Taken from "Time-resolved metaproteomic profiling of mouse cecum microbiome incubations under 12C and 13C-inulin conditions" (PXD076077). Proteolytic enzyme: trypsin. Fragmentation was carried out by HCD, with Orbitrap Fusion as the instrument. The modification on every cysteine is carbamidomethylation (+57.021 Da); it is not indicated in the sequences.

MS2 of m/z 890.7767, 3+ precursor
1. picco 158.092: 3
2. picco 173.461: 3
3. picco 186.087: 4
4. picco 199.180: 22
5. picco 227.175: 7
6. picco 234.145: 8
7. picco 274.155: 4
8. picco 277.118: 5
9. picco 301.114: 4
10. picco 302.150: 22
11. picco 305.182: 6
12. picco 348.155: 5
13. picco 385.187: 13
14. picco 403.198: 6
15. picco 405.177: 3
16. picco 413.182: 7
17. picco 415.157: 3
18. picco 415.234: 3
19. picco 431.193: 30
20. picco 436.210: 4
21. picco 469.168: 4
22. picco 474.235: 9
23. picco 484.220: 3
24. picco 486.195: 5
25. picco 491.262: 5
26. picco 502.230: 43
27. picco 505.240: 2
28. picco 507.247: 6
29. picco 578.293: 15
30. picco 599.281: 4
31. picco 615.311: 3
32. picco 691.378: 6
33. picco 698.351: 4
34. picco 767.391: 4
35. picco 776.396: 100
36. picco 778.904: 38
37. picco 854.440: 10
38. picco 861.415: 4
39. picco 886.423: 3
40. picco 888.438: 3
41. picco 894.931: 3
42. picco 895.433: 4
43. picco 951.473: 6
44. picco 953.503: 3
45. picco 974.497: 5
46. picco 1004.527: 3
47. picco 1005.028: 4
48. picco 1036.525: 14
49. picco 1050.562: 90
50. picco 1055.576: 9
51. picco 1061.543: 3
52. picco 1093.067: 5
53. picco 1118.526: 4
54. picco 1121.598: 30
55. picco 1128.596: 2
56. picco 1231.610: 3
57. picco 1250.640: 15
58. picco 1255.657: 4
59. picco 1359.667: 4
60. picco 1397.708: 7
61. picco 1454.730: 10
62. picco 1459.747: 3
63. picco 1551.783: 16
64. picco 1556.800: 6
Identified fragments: none
Possible sequences: unidentified
Measured neutral mass: 2669.308 Da